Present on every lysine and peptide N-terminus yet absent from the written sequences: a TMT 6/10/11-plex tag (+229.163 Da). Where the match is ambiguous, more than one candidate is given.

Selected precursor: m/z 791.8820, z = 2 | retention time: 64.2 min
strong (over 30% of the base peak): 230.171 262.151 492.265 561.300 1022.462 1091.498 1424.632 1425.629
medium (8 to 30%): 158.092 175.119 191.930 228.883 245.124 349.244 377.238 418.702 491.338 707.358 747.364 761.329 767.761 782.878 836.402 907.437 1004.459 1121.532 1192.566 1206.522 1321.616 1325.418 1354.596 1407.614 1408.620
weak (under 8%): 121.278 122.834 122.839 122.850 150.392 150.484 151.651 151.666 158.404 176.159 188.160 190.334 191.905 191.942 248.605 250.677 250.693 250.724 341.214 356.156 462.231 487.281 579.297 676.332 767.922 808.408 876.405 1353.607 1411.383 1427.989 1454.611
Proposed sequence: FDSQEADVAESR, probability 99%
Molecular formula: C63[13C]4H104N17[15N]O26 | Calculated monoisotopic mass: 1581.7474 Da | Bonds covered: 11 of 11 | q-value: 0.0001 | Precursor neutral mass: 1581.749 Da | Order not shown by the fragments: none
Fragment assignments: y1 +R at 175.12, y2 +S at 262.15, y4 +AE at 462.23, y5 +V at 561.30, y6 +D at 676.33, y7 +A at 747.36, y8 +E at 876.41, y9 +Q at 1004.46, y10 +S at 1091.50, y11 +D at 1206.52, b1 +F at 377.24, b2 +D at 492.27, b3 +S at 579.30, b4 +Q at 707.36, b5 +E at 836.40, b6 +A at 907.44, b7 +D at 1022.46, b8 +V at 1121.53, b9 +A at 1192.57, b10 +E at 1321.62, y1-NH3 at 158.09, y2-NH3 at 245.12, a1 at 349.24, a5 at 808.41, precursor-H2O²⁺ at 782.88, cleaved tag at 230.17

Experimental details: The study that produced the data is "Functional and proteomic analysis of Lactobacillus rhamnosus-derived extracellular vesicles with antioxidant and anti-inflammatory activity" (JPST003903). The sample was prepared from Lacticaseibacillus rhamnosus. Recorded for this sample: strain: BS-Pro-8 (KCTC 15876BP); material: bacterial vesicles (extracellular vesicles and cell-derived vesicles, pooled); method: TMT 6-plex, nano-LC C18, Orbitrap Exploris 480; tmt channels: extracellular vesicles and cell-derived vesicles. Proteins were proteolysed with trypsin. Fragmentation type: HCD.